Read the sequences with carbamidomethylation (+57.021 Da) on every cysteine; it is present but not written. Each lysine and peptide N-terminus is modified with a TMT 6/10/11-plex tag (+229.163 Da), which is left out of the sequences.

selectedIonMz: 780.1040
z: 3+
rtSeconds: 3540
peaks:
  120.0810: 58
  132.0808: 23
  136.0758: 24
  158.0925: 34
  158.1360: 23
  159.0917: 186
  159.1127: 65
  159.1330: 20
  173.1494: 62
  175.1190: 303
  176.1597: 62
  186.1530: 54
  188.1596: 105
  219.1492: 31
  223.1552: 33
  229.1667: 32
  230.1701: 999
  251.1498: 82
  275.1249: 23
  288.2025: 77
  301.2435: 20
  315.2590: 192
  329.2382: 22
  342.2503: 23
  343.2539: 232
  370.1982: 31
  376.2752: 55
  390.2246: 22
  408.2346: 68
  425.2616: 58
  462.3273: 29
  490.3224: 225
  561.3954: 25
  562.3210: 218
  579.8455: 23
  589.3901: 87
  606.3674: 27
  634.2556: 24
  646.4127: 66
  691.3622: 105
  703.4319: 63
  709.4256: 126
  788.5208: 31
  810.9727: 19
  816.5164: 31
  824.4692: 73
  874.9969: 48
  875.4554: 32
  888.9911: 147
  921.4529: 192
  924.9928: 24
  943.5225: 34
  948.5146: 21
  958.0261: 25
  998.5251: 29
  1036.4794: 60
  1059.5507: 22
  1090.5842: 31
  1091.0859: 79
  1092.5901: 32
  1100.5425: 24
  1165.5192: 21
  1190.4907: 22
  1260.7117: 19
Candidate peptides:
#1 IFVGGIKEDTEEHHLR 50%
#2 LFVGGIKEDTEEHHLR 50%
Neutral mass: 2337.290 Da
Labelled peaks, taking the likeliest candidate: immonium F at 120.0810; y1-NH3 at 158.0925; y1 at 175.1190; int(HL-CO) at 223.1552; whole tag at 230.1701; int(HL) at 251.1498; int(HH) at 275.1249; y2 at 288.2025; a1 at 315.2590; b1 at 343.2539; y3-NH3 at 408.2346; y3 at 425.2616; a2 at 462.3273; b2 at 490.3224; a3 at 561.3954; y4 at 562.3210; b3 at 589.3901; b4 at 646.4127; y5 at 691.3622; b5 at 703.4319; b9(2+) at 709.4256; a6 at 788.5208; b6 at 816.5164; b11(2+) at 824.4692; y13(2+) at 875.4554; b12(2+) at 888.9911; y7 at 921.4529; y14(2+) at 924.9928; b13-H2O(2+) at 948.5146; y15(2+) at 998.5251; y8 at 1036.4794; y9 at 1165.5192

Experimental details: The biological source of the sample is Mus musculus. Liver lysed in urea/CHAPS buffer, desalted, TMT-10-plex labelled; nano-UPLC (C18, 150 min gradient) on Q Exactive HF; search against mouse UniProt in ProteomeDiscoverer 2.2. Conditions of this sample: material: liver. The enzyme used for digestion was trypsin. The instrument in this experiment was Q Exactive HF.